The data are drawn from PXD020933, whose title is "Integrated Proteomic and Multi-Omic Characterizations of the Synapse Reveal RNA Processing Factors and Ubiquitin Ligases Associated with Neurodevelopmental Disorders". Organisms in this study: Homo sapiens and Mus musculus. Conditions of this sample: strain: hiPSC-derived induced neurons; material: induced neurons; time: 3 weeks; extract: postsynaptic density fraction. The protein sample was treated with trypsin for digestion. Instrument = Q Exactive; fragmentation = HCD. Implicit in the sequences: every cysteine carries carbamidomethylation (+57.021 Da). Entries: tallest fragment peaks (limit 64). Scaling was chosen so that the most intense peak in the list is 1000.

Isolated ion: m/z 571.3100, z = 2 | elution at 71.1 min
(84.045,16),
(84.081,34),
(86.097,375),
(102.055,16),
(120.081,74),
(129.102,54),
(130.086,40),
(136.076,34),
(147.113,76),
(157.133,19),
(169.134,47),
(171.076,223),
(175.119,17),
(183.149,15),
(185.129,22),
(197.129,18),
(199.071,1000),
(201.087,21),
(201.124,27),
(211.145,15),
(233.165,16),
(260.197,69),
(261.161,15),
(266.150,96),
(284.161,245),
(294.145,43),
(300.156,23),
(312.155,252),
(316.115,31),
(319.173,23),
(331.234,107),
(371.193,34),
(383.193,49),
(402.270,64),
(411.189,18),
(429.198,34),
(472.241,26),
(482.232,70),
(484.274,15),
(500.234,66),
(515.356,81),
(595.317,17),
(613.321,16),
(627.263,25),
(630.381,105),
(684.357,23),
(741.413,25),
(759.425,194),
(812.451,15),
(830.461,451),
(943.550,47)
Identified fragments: 147.113 y1+ +K, 260.197 y2+ +L, 331.234 y3+ +A, 402.270 y4+ +A, 515.356 y5+ +L, 630.381 y6+ +D, 759.425 y7+ +E, 830.461 y8+ +A, 943.550 y9+ +L, 199.071 b2+ +(+26.02)-DG, 312.155 b3+ +L, 383.193 b4+ +A, 627.263 b6+ +ED, 129.102 y1-H2O+, 130.086 y1-NH3+, 741.413 y7-H2O+, 812.451 y8-H2O+, 294.145 b3-H2O+, 171.076 a2+, 284.161 a3+, 157.133 internal LA-CO, 185.129 internal LA, 201.087 internal AE, 300.156 internal DLA, 316.115 internal AED, 371.193 internal GLAE, 429.198 internal LAED, 84.045 E-H2O immonium, 84.081 K-NH3 immonium, 86.097 L/I immonium, 102.055 E immonium
Peptide call: (+26.02)-DGLAEDLAALK
Conf.: 0.80
Lower-ranked matches: none in contention